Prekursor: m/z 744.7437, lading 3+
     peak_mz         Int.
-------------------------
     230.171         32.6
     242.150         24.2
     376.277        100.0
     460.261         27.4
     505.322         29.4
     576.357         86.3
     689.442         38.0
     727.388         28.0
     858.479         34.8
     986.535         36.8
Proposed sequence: [TMT6plex]-TEPTSLQNMALQLAEK[TMT6plex]
How sure: 90%
Elemental formula: C91[13C]8H168N22[15N]2O31S; Theoretical neutral mass: 2231.2237 Da; Precursor mass error: -6.5 ppm; Share of listed intensity explained: 100%; Cleavages seen: 7 of 15; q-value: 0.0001; From protein: Eukaryotic translation initiation factor 3 subunit C (eif3c, Q6PFQ2); Organism: Danio rerio
Fragment annotation: y1 376.277 | y3 576.357 | y4 689.442 | b7 986.535 | b6 858.479 | tag ion 230.171 | y2 505.322 | b5-H2O 727.388 | b2 460.261 | int(LQ) 242.150

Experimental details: The sample material stems from Danio rerio. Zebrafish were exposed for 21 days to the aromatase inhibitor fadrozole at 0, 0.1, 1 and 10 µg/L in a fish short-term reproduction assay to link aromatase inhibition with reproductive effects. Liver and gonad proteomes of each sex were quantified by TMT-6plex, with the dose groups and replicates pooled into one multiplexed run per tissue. Recorded for this sample: material: testis; time: 21 days exposure. Digestion protease: trypsin. Tandem mass spectra were obtained on Q Exactive.